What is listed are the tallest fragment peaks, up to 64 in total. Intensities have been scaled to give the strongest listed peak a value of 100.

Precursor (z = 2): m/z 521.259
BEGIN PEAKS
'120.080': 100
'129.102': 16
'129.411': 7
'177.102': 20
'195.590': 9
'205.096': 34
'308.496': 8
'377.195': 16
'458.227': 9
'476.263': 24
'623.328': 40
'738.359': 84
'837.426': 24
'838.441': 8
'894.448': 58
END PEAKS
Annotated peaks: 377.195 = y3+ | 476.263 = y4+ | 623.328 = y5+ | 738.359 = y6+ | 837.426 = y7+ | 894.448 = y8+ | 205.096 = b2+ | 177.102 = a2+ | 120.080 = imm F
Best candidate: FGVDFVMAR (90%)
Modifications: none
Intensity explained: 88%
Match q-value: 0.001
Precursor neutral mass: 1040.503 Da

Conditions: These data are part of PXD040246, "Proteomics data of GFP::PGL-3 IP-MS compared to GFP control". The sample was taken from Caenorhabditis elegans. Sample conditions: material: embryos; treatment: heat stress (26 °C); extract: GFP-Trap immunoprecipitation. Digestion: trypsin. Fragmentation: HCD; instrument: Orbitrap Exploris 480.